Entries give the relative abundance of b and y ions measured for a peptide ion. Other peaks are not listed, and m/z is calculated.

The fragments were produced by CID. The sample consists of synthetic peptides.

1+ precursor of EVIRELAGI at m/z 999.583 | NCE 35
342.2024	20	b_3
498.3035	300	b_4
627.3461	280	b_5
658.3882	130	y_6
740.4301	120	b_6
771.4723	130	y_7
811.4672	290	b_7
868.4887	999	b_8
870.5407	979	y_8

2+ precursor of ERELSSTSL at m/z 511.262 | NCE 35
219.1339	284	y_2
286.1510	34	b_2
320.1816	114	y_3
351.6745	23	b_6^2
402.1983	23	b_7^2
407.2137	79	y_4
415.1936	57	b_3
445.7143	999	b_8^2
446.7404	216	y_8^2
494.2457	159	y_5
528.2776	136	b_4
607.3297	34	y_6
615.3097	125	b_5
702.3417	170	b_6
736.3723	23	y_7
803.3893	318	b_7
890.4214	216	b_8
892.4734	125	y_8

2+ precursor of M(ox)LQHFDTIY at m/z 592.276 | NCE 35
182.0812	260	y_1
261.1267	20	b_2
295.1652	180	y_2
337.1600	10	b_5^2
389.1853	10	b_3
394.6734	10	b_6^2
396.2129	40	y_3
445.1973	230	b_7^2
462.2165	10	y_7^2
501.7393	999	b_8^2
511.2399	40	y_4
518.7585	30	y_8^2
526.2442	40	b_4
658.3083	20	y_5
673.3126	20	b_5
788.3396	130	b_6
795.3672	10	y_6
889.3873	809	b_7
923.4258	30	y_7
1002.4713	999	b_8

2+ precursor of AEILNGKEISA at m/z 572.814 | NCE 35
177.0870	210	y_2
201.0870	180	b_2
290.1711	30	y_3
314.1711	410	b_3
416.2322	10	y_8^2
419.2137	40	y_4
427.2551	240	b_4
428.2322	110	b_8^2
472.7742	280	y_9^2
484.7742	180	b_9^2
528.2902	979	b_10^2
537.2955	40	y_10^2
541.2980	220	b_5
547.3086	50	y_5
598.3195	30	b_6
604.3301	330	y_6
718.3730	609	y_7
726.4145	40	b_7
831.4570	370	y_8
855.4570	170	b_8
944.5411	180	y_9
968.5411	999	b_9
1055.5731	20	b_10

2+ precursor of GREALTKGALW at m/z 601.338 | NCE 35
205.0972	176	y_1
214.1299	59	b_2
318.1812	353	y_2
343.1725	98	b_3
378.7218	137	b_7^2
389.2183	39	y_3
407.2325	118	b_8^2
414.2096	235	b_4
442.7511	313	b_9^2
446.2398	39	y_4
499.2931	901	b_10^2
527.2936	999	b_5
572.8273	59	y_10^2
574.3348	176	y_5
628.3413	901	b_6
675.3824	137	y_6
756.4363	823	b_7
788.4665	39	y_7
813.4577	157	b_8
859.5036	39	y_8
884.4948	627	b_9
988.5462	59	y_9
997.5789	157	b_10

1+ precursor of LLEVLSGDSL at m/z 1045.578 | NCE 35
356.2180	50	b_3
455.2864	210	b_4
478.2144	80	y_5
568.3705	410	b_5
591.2985	320	y_6
655.4025	280	b_6
690.3668	170	y_7
712.4240	120	b_7
819.4094	130	y_8
827.4509	769	b_8
914.4829	999	b_9
932.4935	20	y_9

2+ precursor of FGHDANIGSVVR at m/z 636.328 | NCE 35
274.1874	20	y_2
342.1561	60	b_3
373.2558	10	y_3
457.1830	80	b_4
460.2878	40	y_4
517.3093	240	y_5
528.2201	70	b_5
534.2833	999	y_10^2
562.7940	80	y_11^2
630.3933	50	y_6
642.2631	10	b_6
744.4363	160	y_7
755.3471	100	b_7
812.3686	20	b_8
815.4734	250	y_8
930.5003	320	y_9
998.4690	10	b_10
1097.5375	30	b_11

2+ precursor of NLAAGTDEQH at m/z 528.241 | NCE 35
228.1343	481	b_2
284.1353	24	y_2
299.1714	470	b_3
315.1299	24	y_5^2
370.2085	337	b_4
413.1779	60	y_3
414.6778	313	y_8^2
427.2299	60	b_5
471.2198	84	y_9^2
629.2526	132	y_5
643.3046	36	b_7
686.2740	674	y_6
757.3111	867	y_7
772.3472	36	b_8
828.3483	999	y_8
900.4058	144	b_9

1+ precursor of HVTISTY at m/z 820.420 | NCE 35
237.1346	386	b_2
283.1288	53	y_2
338.1823	400	b_3
370.1609	253	y_3
451.2664	919	b_4
483.2449	40	y_4
538.2984	932	b_5
584.2926	586	y_5
639.3461	999	b_6
683.3610	93	y_6

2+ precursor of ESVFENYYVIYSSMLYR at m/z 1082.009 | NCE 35
338.1823	40	y_2
451.2664	70	y_3
463.2187	10	b_4
582.3068	90	y_4
592.2613	20	b_5
669.3389	240	y_5
706.3043	20	b_6
756.3709	559	y_6
850.9031	250	y_13^2
869.3676	80	b_7
919.4342	999	y_7
924.4373	10	y_14^2
973.9715	20	y_15^2
1017.4875	20	y_16^2
1032.4309	869	b_8
1131.4993	559	b_9
1244.5834	150	b_10
1294.6500	569	y_10
1407.6467	90	b_11
1457.7134	150	y_11
1494.6787	30	b_12
1571.7562	160	y_12
1700.7988	80	y_13
1825.8353	20	b_15
1847.8673	30	y_14
1988.8987	10	b_16

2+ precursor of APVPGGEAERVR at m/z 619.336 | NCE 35
268.1656	30	b_3
274.1874	30	y_2
430.2885	90	y_3
437.2305	10	y_8^2
485.7569	999	y_9^2
535.2911	150	y_10^2
583.8174	100	y_11^2
608.3038	20	b_7
630.3682	50	y_5
808.3835	40	b_9
816.4323	10	y_7
873.4537	30	y_8
964.4847	10	b_10
970.5065	180	y_9
1063.5531	50	b_11
1069.5748	20	y_10

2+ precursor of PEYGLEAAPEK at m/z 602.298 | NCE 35
227.1026	330	b_2
258.1448	20	y_5^2
276.1554	30	y_2
373.2082	320	y_3
379.2082	10	y_7^2
390.1660	150	b_3
444.2453	190	y_4
447.1874	50	b_4
489.2505	60	y_9^2
515.2824	200	y_5
553.7719	20	y_10^2
560.2715	130	b_5
644.3250	230	y_6
689.3141	110	b_6
757.4091	110	y_7
760.3512	120	b_7
814.4305	380	y_8
831.3883	230	b_8
928.4411	30	b_9
977.4938	999	y_9
1057.4836	80	b_10
1106.5364	110	y_10

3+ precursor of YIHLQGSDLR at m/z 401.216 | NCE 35
175.1190	40	y_1
202.1186	10	y_3^2
245.6346	50	y_4^2
264.1525	10	b_4^2
274.1454	30	y_5^2
277.1547	50	b_2
288.2030	999	y_2
328.1818	230	b_5^2
338.1747	30	y_6^2
356.6925	70	b_6^2
394.7167	20	y_7^2
414.2136	120	b_3
457.7220	529	b_8^2
463.2462	490	y_8^2
490.2620	80	y_4
519.7881	310	y_9^2
527.2977	90	b_4
547.2834	460	y_5
655.3562	150	b_5
675.3420	20	y_6
712.3777	20	b_6
788.4261	20	y_7